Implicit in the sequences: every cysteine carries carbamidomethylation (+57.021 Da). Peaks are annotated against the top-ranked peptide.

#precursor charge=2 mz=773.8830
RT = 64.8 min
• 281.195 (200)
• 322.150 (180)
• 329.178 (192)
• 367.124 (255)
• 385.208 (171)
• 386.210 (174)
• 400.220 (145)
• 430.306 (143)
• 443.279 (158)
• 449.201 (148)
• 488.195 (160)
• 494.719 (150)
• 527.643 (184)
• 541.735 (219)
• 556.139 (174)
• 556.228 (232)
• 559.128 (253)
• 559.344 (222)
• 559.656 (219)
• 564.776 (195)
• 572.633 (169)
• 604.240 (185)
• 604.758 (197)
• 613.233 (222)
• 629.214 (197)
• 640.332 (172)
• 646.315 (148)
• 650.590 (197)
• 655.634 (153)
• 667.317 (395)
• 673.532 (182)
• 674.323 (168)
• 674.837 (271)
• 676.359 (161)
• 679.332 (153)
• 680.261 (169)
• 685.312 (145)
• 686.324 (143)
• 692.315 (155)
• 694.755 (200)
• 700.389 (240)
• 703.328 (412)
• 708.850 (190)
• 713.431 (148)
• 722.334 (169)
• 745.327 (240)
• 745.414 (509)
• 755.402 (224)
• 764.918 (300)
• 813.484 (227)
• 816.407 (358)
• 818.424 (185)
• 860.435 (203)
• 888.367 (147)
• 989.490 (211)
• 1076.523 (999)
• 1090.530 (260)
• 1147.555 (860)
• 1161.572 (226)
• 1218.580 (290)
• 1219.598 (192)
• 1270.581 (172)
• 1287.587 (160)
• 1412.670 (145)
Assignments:
430.306 y4
559.344 y5
745.414 y6
860.435 y7
989.490 y8
1076.523 y9
1147.555 y10
1218.580 y11
329.178 b3
400.220 b4
1287.587 b12
708.850 y13-NH3++
1270.581 b12-NH3
Rank 1: LSQAASEDWEAVLK [0.99]
Modified residues: none; Formula: C68H107N17O24; Explained intensity: 29%; Bond coverage: 9 of 13; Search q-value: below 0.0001; From protein: Doublecortin domain containing 2B (DCDC2B, G3MX78); Taxon: Bos taurus; Measured neutral mass: 1545.751 Da; Order not fixed by the main ion series: L1-Q3, A11-V12, L13-K14

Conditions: This one is from Bos taurus. The sample: strain: Holstein (donor dams); material: pooled embryos; setting: developed in vivo; time: 8-12 cell stage. Protease for the digest: trypsin. Spectrometer: timsTOF Pro.